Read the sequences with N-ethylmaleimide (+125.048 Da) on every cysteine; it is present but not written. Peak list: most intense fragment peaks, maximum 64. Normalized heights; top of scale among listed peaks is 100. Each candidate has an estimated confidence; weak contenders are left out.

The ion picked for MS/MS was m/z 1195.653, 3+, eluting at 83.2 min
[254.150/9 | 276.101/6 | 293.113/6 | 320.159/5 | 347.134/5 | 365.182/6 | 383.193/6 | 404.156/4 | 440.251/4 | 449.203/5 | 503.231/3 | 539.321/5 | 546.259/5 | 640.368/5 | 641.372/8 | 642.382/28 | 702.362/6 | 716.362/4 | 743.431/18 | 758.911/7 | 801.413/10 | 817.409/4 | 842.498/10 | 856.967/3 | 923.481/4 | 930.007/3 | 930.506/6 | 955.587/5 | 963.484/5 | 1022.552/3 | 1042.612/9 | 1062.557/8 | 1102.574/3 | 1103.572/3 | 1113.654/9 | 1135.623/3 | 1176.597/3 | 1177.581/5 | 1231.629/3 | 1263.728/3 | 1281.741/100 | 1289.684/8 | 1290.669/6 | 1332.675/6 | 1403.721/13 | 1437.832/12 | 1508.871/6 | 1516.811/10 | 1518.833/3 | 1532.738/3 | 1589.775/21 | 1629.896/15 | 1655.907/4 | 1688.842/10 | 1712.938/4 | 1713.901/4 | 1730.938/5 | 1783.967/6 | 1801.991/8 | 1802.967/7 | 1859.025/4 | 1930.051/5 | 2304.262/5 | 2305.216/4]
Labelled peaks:
- 254.150: internal GVP
- 276.101: internal GAM[Oxidation]
- 383.193: internal PADV
- 440.251: internal PAASL
- 539.321: internal PAASLV
- 641.372: y(13) 2+
- 642.382: y(6)
- 702.362: b(14) 2+
- 743.431: y(7)
- 758.911: b(15) 2+
- 842.498: y(8)
- 856.967: b(17)-H2O 2+
- 930.007: b(19) 2+
- 930.506: b(19) 2+ iso1
- 955.587: y(9)
- 963.484: b(9)
- 1042.612: y(10)
- 1062.557: b(10)
- 1113.654: y(11)
- 1176.597: b(12)
- 1263.728: y(13)-H2O
- 1281.741: y(13)
- 1289.684: b(13)
- 1403.721: b(14)
- 1437.832: y(15)
- 1508.871: y(16)
- 1516.811: b(15)
- 1629.896: b(16)
- 1655.907: y(17)
- 1712.938: b(17)-H2O
- 1713.901: b(17)-NH3
- 1730.938: b(17)
- 1783.967: y(19)
- 1801.991: b(18)
- 1859.025: b(19)
- 1930.051: b(20)
Proposed peptide: LLLADENGHVGGINLLTAGAM[Oxidation]AGVPAASLVTPADVIK
Probability: 0.99
PTMs: oxidation on M21 | Molecular formula: C158H266N42O50S | Share of listed intensity explained: 71% | Bonds covered: 20 of 36 | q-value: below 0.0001 | Protein's organism: Rattus norvegicus | Observed mass: 3583.937 Da | Order taken from the database: L1-H9, G23-V24, P25-A26, P32-K37

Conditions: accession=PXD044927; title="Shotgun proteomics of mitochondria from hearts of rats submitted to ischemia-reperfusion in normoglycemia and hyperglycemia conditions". Sampled organism(s): Rattus norvegicus. Digestion protease: trypsin. Instrument for these spectra: Q Exactive HF.